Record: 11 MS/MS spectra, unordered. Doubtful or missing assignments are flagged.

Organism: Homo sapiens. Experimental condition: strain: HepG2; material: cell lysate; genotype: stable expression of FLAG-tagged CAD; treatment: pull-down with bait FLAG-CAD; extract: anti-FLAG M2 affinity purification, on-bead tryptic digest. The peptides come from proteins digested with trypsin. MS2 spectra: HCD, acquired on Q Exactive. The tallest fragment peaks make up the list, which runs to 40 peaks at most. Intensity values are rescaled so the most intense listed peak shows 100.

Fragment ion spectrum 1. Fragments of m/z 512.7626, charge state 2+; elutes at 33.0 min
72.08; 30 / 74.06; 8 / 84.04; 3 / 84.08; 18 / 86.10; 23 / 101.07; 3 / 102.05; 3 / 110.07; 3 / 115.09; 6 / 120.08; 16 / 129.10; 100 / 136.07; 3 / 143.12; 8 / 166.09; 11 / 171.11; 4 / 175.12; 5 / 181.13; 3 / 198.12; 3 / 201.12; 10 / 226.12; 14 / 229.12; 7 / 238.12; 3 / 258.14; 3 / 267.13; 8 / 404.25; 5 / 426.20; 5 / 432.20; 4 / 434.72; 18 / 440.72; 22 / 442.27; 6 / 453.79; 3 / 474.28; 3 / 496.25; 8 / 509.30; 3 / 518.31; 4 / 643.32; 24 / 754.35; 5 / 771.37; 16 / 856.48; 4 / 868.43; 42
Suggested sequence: (cam)-VPQFSFSR
Est. probability: 90%
Modified residues: carbamidomethylation on the N-terminus
Chemical formula: C47H69N13O13
Mass error: -3.1 ppm
Backbone bonds with an ion: 5 of 7
Order not shown by the fragments: S5-S7
Explained peaks:
mz,ion
175.12,y1+
496.25,y4+
643.32,y5+
771.37,y6+
868.43,y7+
434.72,y7++
754.35,y6-NH3+
426.20,y7-NH3++
129.10,a1+
198.12,int PQ-CO
226.12,int PQ
72.08,immonium V
84.04,immonium Q-NH3
101.07,immonium Q
120.08,immonium F

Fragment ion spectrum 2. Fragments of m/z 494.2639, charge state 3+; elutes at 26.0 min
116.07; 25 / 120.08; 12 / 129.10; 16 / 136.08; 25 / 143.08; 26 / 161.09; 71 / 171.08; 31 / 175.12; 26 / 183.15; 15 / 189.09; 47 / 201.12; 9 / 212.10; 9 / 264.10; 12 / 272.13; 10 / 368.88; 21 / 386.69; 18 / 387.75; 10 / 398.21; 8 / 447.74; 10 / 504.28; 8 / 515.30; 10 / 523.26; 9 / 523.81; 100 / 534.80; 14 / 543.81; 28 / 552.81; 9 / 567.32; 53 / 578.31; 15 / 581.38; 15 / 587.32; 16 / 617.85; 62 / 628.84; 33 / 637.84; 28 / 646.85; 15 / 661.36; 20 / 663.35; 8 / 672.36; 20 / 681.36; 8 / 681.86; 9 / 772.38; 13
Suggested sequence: no peptide assigned

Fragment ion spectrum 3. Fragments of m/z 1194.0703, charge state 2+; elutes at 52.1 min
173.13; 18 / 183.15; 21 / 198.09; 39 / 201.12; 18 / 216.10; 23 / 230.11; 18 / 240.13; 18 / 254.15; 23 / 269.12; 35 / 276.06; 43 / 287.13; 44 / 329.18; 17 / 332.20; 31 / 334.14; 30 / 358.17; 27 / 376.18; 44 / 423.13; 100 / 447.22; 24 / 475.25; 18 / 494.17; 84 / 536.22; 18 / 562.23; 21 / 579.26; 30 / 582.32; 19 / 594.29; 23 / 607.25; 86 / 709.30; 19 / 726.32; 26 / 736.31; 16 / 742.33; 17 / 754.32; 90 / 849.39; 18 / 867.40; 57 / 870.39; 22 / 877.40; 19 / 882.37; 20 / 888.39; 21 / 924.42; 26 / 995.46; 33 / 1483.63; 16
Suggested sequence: C(cam)DFALFLGASSENAGTLGTVAGSAA
Est. probability: 90%
Modified residues: carbamidomethylation on C1
Chemical formula: C102H159N27O37S
Mass error: +6.3 ppm
Backbone bonds with an ion: 11 of 24
Specificity: one end was not made by the enzyme
Order not shown by the fragments: C1-D2, S10-A14, G15-T19, A21-A25
Explained peaks:
mz,ion
376.18,y5+
475.25,y6+
276.06,b2+
423.13,b3+
494.17,b4+
607.25,b5+
754.32,b6+
867.40,b7+
924.42,b8+
995.46,b9+
1483.63,b14+
230.11,y3-H2O+
287.13,y4-H2O+
358.17,y5-H2O+
736.31,b6-H2O+
849.39,b7-H2O+
579.26,a5+
173.13,int TV-CO
198.09,int GAS-H2O
201.12,int TV
216.10,int GAS
329.18,int LGAS
332.20,int FAL
334.14,int DFA
447.22,int DFAL

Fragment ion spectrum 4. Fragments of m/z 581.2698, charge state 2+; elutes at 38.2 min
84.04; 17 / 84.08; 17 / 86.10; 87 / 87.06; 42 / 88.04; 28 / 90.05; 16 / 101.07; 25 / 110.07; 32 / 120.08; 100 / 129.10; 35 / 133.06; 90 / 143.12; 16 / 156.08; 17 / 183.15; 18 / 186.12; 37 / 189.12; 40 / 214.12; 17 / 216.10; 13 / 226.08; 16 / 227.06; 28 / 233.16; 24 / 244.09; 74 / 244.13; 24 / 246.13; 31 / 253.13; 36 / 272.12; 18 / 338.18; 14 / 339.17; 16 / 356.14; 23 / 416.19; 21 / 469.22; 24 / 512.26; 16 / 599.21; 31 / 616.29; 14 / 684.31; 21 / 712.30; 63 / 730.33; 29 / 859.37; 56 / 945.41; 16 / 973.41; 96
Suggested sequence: DQMSHLFNVA
Est. probability: 99%
Modified residues: none
Chemical formula: C50H76N14O16S
Mass error: -2.9 ppm
Backbone bonds with an ion: 5 of 9
Specificity: one end was not made by the enzyme
Order not shown by the fragments: D1-Q2, M3-L6
Explained peaks:
mz,ion
90.05,y1+
189.12,y2+
244.09,b2+
712.30,b6+
859.37,b7+
973.41,b8+
226.08,b2-H2O+
227.06,b2-NH3+
88.04,a1+
216.10,a2+
684.31,a6+
186.12,int NV-CO
214.12,int NV
338.18,int SHL
356.14,int MSH
469.22,int MSHL
512.26,int HLFN
84.04,immonium Q-NH3
86.10,immonium L/I
87.06,immonium N
101.07,immonium Q
110.07,immonium H
120.08,immonium F

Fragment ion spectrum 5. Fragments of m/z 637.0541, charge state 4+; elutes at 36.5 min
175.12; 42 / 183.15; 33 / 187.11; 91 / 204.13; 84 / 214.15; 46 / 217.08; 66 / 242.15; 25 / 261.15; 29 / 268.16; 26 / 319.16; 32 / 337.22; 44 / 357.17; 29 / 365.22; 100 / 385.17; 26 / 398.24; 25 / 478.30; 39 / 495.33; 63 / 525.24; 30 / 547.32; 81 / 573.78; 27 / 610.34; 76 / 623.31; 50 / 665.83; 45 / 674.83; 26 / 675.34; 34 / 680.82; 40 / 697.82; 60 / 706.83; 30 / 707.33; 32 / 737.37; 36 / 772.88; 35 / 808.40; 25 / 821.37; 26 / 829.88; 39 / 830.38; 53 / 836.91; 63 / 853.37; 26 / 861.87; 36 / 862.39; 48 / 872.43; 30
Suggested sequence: (cam)-ALQSGQC(cam)AGAALDVFTEEPPRDR
Est. probability: 30%
Explained peaks:
mz,ion
175.12,y1+
573.78,y9++
623.31,y10++
680.82,y11++
737.37,y12++
772.88,y13++
808.40,y14++
836.91,y15++
872.43,y16++
242.15,b2+
214.15,a2+

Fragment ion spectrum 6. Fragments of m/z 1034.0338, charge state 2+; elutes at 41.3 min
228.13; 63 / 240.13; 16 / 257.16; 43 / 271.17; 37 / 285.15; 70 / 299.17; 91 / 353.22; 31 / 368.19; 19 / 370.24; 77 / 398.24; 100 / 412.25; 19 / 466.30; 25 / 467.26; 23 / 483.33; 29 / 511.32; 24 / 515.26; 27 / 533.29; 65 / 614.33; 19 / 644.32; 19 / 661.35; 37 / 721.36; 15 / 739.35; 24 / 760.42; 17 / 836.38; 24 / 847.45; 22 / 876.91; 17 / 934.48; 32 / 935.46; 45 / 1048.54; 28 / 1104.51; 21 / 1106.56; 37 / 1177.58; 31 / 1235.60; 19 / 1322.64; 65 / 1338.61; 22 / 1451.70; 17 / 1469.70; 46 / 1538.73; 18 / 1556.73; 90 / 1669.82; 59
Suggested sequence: LGGAVLSFSEATSSVQKGESL
Est. probability: 99%
Modified residues: none
Chemical formula: C89H147N23O33
Mass error: -0.1 ppm
Backbone bonds with an ion: 13 of 20
Specificity: one end was not made by the enzyme
Order not shown by the fragments: L1-G3, A11-T12, K17-L21
Explained peaks:
mz,ion
533.29,y5+
661.35,y6+
760.42,y7+
847.45,y8+
934.48,y9+
1106.56,y11+
1235.60,y12+
1322.64,y13+
1469.70,y14+
1556.73,y15+
1669.82,y16+
228.13,b3+
299.17,b4+
398.24,b5+
511.32,b6+
644.32,y6-NH3+
1451.70,y14-H2O+
1538.73,y15-H2O+
271.17,a4+
370.24,a5+
483.33,a6+
257.16,int QK
285.15,int GGAV

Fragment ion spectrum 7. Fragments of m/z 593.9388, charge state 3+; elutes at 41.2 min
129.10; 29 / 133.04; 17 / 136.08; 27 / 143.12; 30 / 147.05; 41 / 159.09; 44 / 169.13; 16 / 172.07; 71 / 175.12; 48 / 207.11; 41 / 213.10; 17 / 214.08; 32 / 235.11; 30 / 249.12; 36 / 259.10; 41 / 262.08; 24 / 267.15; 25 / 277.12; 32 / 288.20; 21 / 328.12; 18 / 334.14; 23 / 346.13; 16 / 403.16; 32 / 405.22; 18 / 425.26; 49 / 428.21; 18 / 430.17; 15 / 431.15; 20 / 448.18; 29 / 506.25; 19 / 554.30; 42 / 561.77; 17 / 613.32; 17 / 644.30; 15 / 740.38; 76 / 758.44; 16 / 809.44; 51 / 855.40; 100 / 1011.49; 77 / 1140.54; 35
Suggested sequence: (cam)-SNSFFEGVDWEHIR
Est. probability: 70%
Explained peaks:
mz,ion
175.12,y1+
288.20,y2+
425.26,y3+
554.30,y4+
740.38,y5+
855.40,y6+
428.21,y6++
1011.49,y8+
506.25,y8++
1140.54,y9+
644.30,y10++
259.10,b2+
346.13,b3+
561.77,y9-H2O++
328.12,b3-H2O+
207.11,int SF-CO
235.11,int SF
249.12,int FE-CO
277.12,int FE
334.14,int FEG
431.15,int DWE
159.09,immonium W

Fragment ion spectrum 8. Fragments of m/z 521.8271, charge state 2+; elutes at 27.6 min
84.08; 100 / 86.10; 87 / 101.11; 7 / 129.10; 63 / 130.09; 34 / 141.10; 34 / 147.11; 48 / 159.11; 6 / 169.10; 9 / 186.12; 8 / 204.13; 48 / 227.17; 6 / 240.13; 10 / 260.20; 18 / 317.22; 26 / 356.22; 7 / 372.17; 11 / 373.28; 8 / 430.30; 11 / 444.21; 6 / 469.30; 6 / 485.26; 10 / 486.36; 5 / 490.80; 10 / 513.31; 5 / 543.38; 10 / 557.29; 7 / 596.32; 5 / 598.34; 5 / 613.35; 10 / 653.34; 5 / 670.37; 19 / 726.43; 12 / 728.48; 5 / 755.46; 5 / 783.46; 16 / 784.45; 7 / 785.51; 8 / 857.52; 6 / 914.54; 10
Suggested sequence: KGEK(glut)LILK
Est. probability: 90%
Modified residues: glutarylation on K4
Chemical formula: C48H87N11O14
Mass error: -3.6 ppm
Backbone bonds with an ion: 7 of 7
Order not shown by the fragments: none
Explained peaks:
mz,ion
147.11,y1+
260.20,y2+
373.28,y3+
486.36,y4+
728.48,y5+
857.52,y6+
914.54,y7+
186.12,b2+
557.29,b4+
670.37,b5+
783.46,b6+
129.10,y1-H2O+
130.09,y1-NH3+
169.10,b2-NH3+
653.34,b5-NH3+
101.11,a1+
755.46,a6+
513.31,precursor-NH3++
227.17,int LI
356.22,int K(glut)L
372.17,int EK(glut)
469.30,int K(glut)LI
485.26,int EK(glut)L
598.34,int EK(glut)LI
84.08,immonium K-NH3
86.10,immonium L/I

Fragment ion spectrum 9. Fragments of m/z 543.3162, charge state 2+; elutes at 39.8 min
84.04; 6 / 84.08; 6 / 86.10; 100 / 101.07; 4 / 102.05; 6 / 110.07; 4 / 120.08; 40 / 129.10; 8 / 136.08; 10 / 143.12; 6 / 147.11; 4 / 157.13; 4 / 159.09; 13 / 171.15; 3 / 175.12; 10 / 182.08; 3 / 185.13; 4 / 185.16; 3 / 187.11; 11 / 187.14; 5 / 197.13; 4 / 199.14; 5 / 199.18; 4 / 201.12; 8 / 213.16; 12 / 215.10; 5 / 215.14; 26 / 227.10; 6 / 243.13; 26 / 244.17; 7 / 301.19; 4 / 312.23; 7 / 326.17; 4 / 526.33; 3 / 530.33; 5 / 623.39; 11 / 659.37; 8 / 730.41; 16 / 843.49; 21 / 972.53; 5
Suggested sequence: LELAEELLR
Est. probability: 99%
Modified residues: none
Chemical formula: C48H84N12O16
Mass error: +4.6 ppm
Backbone bonds with an ion: 6 of 8
Specificity: one end was not made by the enzyme
Order not shown by the fragments: E6-L8
Explained peaks:
mz,ion
175.12,y1+
530.33,y4+
659.37,y5+
730.41,y6+
843.49,y7+
972.53,y8+
243.13,b2+
215.14,a2+
157.13,int LA-CO
185.13,int LA
84.04,immonium E-H2O
86.10,immonium L/I
102.05,immonium E

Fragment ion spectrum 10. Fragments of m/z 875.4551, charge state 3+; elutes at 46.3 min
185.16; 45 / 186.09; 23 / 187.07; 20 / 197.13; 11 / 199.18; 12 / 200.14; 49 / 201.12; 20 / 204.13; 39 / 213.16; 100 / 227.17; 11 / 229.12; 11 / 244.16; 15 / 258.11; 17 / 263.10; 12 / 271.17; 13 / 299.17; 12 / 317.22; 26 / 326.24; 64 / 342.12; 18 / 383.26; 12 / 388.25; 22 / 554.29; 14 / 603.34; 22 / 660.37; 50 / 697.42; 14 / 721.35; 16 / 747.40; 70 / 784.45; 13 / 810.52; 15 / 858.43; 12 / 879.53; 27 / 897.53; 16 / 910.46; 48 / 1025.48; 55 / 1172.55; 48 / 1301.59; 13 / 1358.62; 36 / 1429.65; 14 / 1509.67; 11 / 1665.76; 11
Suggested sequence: VLILGSGGLSIGQAGEFDYSGSQAVKA
Est. probability: 99%
Modified residues: none
Chemical formula: C116H186N30O39
Mass error: -2.2 ppm
Backbone bonds with an ion: 15 of 26
Specificity: one end was not made by the enzyme
Order not shown by the fragments: V1-L2, L4-G8, L9-S10, I11-Q13, S22-Q23, V25-A27
Explained peaks:
mz,ion
317.22,y3+
388.25,y4+
603.34,y6+
660.37,y7+
747.40,y8+
910.46,y9+
1025.48,y10+
1172.55,y11+
1301.59,y12+
1358.62,y13+
1429.65,y14+
213.16,b2+
326.24,b3+
697.42,b8+
897.53,b10+
200.14,y2-H2O+
201.12,y2-NH3+
879.53,b10-H2O+
185.16,a2+
186.09,int GQ
187.07,int GE
199.18,int LI-CO
227.17,int LI
258.11,int AGE
263.10,int FD
299.17,int IGQ

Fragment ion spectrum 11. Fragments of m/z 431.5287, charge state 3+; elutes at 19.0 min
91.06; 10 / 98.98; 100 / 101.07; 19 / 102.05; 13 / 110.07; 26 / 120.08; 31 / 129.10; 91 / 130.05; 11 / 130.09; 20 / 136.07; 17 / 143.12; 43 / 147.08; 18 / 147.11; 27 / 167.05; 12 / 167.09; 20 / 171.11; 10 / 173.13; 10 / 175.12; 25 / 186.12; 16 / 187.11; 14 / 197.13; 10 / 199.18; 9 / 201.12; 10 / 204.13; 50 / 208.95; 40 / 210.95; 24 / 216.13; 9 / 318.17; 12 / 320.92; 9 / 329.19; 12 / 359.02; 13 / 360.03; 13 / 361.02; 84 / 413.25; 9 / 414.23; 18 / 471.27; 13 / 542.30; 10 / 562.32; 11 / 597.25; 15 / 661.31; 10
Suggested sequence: VDSFH(cam)ESTEGK
Est. probability: 15%
Alternatives: (cam)-VDSFHESTEGK (prob. 15%)
Explained peaks under the best match:
mz,ion
147.11,y1+
204.13,y2+
167.09,y3++
597.25,y10++
129.10,y1-H2O+
130.09,y1-NH3+
186.12,y2-H2O+
187.11,a2+
102.05,immonium E
110.07,immonium H
120.08,immonium F